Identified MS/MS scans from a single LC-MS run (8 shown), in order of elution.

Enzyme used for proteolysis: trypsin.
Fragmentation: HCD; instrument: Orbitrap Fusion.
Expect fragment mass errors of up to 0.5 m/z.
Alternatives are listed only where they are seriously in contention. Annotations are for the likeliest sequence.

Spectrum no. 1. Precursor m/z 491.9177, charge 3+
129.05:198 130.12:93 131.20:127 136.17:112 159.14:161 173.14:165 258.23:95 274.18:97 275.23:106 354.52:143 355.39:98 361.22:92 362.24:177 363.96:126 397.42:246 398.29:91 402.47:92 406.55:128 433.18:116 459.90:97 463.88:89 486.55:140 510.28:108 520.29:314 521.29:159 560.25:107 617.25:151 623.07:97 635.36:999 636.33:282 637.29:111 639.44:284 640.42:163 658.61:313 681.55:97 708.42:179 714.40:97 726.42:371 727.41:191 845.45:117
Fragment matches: {"275.23": "y_2", "362.24": "y_3", "433.18": "y_4", "520.29": "y_5", "635.36": "y_6", "510.28": "b_4", "639.44": "b_5", "726.42": "b_6", "363.96": "b_6++", "258.23": "y_2-NH3", "708.42": "b_6-H2O", "636.33": "y_6 13C", "727.41": "b_6 13C"}
Sequence: KHMLESIDSASQK
Confidence: near certain, 99%
Calculated mass: 1472.7293 Da
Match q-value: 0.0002

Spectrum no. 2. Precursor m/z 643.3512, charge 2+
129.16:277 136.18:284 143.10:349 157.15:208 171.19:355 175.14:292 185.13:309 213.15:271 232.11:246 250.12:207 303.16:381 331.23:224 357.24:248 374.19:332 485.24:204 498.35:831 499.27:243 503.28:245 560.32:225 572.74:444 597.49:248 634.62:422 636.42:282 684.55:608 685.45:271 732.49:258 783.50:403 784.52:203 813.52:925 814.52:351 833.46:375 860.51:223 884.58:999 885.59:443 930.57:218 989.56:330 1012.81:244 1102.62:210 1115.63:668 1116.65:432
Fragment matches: {"175.14": "y_1", "498.35": "y_4", "597.49": "y_5", "684.55": "y_6", "813.52": "y_7", "884.58": "y_8", "1012.81": "y_10", "1115.63": "y_11", "171.19": "b_2", "331.23": "b_4", "157.15": "y_1-H2O", "143.10": "a_2", "303.16": "a_4", "374.19": "a_5", "634.62": "parent-H2O++", "499.27": "y_4 13C", "685.45": "y_6 13C", "814.52": "y_7 13C", "885.59": "y_8 13C", "1116.65": "y_11 13C"}
Sequence: VACGAAESVPLIR
Confidence: very likely, 90%

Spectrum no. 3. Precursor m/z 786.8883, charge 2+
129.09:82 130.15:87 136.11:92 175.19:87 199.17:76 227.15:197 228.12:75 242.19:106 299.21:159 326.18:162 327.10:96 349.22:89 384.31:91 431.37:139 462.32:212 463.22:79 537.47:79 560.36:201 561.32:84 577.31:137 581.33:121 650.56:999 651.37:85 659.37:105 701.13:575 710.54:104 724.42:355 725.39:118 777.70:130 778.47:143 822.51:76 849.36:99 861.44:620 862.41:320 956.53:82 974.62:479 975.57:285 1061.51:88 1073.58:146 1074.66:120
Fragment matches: {"175.19": "y_1", "349.22": "y_3", "462.32": "y_4", "577.31": "y_5", "724.42": "y_6", "861.44": "y_7", "431.37": "y_7++", "974.62": "y_8", "1073.58": "y_9", "537.47": "y_9++", "650.56": "y_11++", "701.13": "y_12++", "849.36": "b_8", "560.36": "y_5-NH3", "956.53": "y_8-H2O", "581.33": "b_6-H2O", "777.70": "parent-H2O++", "463.22": "y_4 13C", "561.32": "y_5-NH3 13C", "725.39": "y_6 13C", "862.41": "y_7 13C", "975.57": "y_8 13C", "1074.66": "y_9 13C"}
Sequence: GDTPEVLHFDISSR
Confidence: near certain, 99%
Calculated mass: 1571.7580 Da
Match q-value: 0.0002

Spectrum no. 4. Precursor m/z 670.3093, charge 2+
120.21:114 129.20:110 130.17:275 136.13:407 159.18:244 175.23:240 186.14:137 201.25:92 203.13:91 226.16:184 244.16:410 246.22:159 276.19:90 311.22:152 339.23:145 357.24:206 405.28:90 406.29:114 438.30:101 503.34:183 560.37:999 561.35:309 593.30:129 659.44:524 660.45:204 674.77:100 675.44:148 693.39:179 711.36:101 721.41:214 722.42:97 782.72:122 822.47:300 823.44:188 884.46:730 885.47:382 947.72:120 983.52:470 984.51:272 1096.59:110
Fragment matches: {"175.23": "y_1", "593.30": "y_4", "721.41": "y_5", "884.46": "y_6", "983.52": "y_7", "1096.59": "y_8", "244.16": "b_2", "357.24": "b_3", "226.16": "b_2-H2O", "339.23": "b_3-H2O", "438.30": "b_4-H2O", "822.47": "a_7", "136.13": "Imm-Y", "159.18": "Imm-W", "722.42": "y_5 13C", "885.47": "y_6 13C", "984.51": "y_7 13C"}
Sequence: ENIVYQCWER
Confidence: very likely, 90%

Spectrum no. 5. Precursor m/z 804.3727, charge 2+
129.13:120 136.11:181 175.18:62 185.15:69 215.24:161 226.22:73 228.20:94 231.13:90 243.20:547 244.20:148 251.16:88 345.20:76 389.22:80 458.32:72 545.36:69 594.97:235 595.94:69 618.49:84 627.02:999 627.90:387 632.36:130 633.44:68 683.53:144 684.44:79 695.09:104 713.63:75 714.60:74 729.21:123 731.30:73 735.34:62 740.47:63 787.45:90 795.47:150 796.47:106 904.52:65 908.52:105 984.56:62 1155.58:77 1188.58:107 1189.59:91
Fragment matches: {"175.18": "y_1", "545.36": "y_5", "908.52": "y_8", "1155.58": "y_11", "627.02": "y_12++", "683.53": "y_13++", "243.20": "b_2", "228.20": "y_2-H2O", "226.22": "b_2-NH3", "215.24": "a_2"}
Sequence: IEIPGCSLCM[+15.9949]GNQAR
Confidence: very likely, 90%

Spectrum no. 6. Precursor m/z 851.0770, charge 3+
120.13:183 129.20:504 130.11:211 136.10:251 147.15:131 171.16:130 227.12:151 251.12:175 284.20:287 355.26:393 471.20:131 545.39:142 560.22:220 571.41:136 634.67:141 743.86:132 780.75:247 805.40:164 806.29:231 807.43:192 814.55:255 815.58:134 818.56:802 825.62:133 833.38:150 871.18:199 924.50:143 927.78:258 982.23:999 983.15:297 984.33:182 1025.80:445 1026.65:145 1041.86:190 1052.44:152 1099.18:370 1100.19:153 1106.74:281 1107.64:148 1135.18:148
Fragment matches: {"147.15": "y_1", "924.50": "y_7", "1052.44": "y_8", "982.23": "y_17++", "1025.80": "y_18++", "1099.18": "y_19++", "171.16": "b_2", "284.20": "b_3", "355.26": "b_4", "814.55": "b_16++", "129.20": "y_1-H2O", "571.41": "b_6-H2O", "120.13": "Imm-F", "136.10": "Imm-Y"}
Sequence: GLLAFSPEKPGTTEAQCNYYYAK
Confidence: very likely, 90%

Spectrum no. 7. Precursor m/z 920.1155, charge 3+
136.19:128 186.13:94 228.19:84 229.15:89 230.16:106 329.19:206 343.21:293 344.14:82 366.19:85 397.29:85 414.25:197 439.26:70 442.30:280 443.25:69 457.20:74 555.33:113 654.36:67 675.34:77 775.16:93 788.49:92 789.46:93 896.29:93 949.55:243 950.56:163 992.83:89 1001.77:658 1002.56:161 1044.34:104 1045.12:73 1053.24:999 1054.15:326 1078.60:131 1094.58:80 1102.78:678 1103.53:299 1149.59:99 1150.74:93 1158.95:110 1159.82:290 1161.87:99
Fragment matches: {"949.55": "y_9", "1078.60": "y_10", "1149.59": "y_11", "1001.77": "y_19++", "1053.24": "y_20++", "1102.78": "y_21++", "1158.95": "y_22++", "229.15": "b_2", "343.21": "b_3", "442.30": "b_4", "555.33": "b_5", "654.36": "b_6", "414.25": "a_4", "443.25": "b_4 13C"}
Sequence: IDNVLVCPNSNCISHAEPVSSSFAVR
Confidence: very likely, 90%

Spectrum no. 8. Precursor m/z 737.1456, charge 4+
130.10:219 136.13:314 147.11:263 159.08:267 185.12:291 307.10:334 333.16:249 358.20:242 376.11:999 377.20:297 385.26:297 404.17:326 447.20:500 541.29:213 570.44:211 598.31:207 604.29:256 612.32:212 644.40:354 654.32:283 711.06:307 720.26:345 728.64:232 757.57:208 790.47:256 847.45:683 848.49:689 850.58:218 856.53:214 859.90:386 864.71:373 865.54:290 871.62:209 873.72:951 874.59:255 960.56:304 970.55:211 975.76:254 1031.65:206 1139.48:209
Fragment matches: {"147.11": "y_1", "644.40": "y_6", "757.57": "y_7", "856.53": "y_8", "598.31": "y_11++", "720.26": "y_14++", "1139.48": "b_11", "570.44": "b_11++", "654.32": "b_13++", "711.06": "b_14++", "130.10": "y_1-NH3"}
Sequence: NAERPEGQGEAPALSGDAPLEVLLVTLAK
Confidence: very likely, 90%
Calculated mass: 2944.5506 Da
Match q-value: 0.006